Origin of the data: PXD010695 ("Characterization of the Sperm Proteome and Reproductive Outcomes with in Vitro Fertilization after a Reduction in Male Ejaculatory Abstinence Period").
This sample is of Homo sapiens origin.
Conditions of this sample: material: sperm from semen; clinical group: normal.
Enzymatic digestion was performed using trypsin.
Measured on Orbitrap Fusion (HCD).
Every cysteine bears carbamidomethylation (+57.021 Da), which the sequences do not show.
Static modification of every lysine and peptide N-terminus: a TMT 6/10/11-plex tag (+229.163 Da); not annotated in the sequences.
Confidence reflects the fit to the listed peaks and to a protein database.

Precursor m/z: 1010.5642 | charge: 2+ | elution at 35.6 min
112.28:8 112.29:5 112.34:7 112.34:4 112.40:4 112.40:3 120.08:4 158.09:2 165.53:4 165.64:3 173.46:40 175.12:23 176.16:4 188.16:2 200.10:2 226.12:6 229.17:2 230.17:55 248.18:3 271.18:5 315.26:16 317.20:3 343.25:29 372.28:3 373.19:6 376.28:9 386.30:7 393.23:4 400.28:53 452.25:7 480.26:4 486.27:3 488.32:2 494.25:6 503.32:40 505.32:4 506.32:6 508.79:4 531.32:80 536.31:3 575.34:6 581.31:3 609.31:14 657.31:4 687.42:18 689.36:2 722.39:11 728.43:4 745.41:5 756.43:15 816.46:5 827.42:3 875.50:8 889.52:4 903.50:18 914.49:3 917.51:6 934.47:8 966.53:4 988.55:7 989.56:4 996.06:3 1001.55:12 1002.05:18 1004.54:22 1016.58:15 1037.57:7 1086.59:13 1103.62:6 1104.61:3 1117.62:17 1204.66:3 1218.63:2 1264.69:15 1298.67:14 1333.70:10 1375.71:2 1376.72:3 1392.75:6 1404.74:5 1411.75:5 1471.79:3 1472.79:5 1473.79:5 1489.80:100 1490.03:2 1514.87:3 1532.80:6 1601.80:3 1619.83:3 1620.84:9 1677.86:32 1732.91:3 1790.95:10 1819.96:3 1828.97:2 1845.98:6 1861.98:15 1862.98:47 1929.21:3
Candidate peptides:
  LGMPQFLSTEAQSLLR [near certain, 99%]
Calculated mass: 2019.1026 Da
Annotated peaks: 1489.80: y13 | 531.32: b3 | 230.17: tag ion | 400.28: b2 | 503.32: a3 | 1677.86: y15 | 343.25: b1 | 175.12: y1 | 1004.54: y9 | 1002.05: precursor-NH3²⁺ | 903.50: b6 | 687.42: y6 | 1117.62: y10 | 315.26: a1 | 1016.58: b7 | 1264.69: y11 | 756.43: b5 | 1086.59: b8-NH3 | 1001.55: precursor-H2O²⁺ | 1333.70: b10 | 1620.84: y14 | 875.50: a6 | 226.12: PQ internal | 1392.75: y12 | 373.19: PQF internal | 1532.80: b12 | 917.51: y8 | 1404.74: b11 | 1473.79: y13-H2O M+2 | 1472.79: y13-H2O M+1 | 816.46: y7 | 745.41: y13²⁺ | 271.18: y2-NH3 | 728.43: a5 | 120.08: imm F | 1204.66: b9 | 1471.79: y13-H2O | 1619.83: b13 | 372.28: a2 | 1376.72: y12-NH3 M+1 | 486.27: PQFL internal | 1732.91: b14 | 1375.71: y12-NH3 | 488.32: y4 | 200.10: AQ internal | 1828.97: b15-NH3 | 158.09: y1-NH3